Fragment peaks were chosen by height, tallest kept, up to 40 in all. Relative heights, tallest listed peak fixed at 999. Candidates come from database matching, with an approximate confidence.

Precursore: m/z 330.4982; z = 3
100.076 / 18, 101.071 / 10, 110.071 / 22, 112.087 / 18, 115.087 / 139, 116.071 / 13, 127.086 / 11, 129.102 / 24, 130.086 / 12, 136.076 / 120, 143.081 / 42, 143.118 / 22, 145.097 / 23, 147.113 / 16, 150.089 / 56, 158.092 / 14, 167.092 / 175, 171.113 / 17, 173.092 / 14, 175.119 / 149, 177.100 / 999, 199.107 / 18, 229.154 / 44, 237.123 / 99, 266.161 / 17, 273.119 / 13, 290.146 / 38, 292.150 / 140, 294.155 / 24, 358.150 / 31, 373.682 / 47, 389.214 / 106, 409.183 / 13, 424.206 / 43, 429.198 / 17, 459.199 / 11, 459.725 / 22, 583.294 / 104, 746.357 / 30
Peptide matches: {"AATYH(cam)VDR": "90%"}
Mods: carbamidomethylation on H5
Formula: C42H64N14O14
Monoisotopic mass: 988.4726 Da
Error: +0.1 ppm
Bond coverage: 7 of 7
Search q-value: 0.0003
Precursor neutral mass: 988.473 Da
Stretches of unproven order: none
Marked peaks: 110.071 Imm-H, 112.087 Imm-R-NH3, 115.087 a2, 136.076 Imm-Y, 143.081 b2, 158.092 y1-NH3, 175.119 y1, 273.119 y2-NH3, 290.146 y2, 292.150 y4²⁺, 373.682 y5²⁺, 389.214 y3, 409.183 int. H(cam)VD, 424.206 y6²⁺, 459.199 int. TYH(cam), 459.725 y7²⁺, 583.294 y4, 746.357 y5

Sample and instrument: Organism: Homo sapiens. Experimental condition: material: skin stratum corneum (tape strip); clinical group: normal skin. Proteins were subjected to digestion with trypsin. Run on Q Exactive, fragmented with HCD.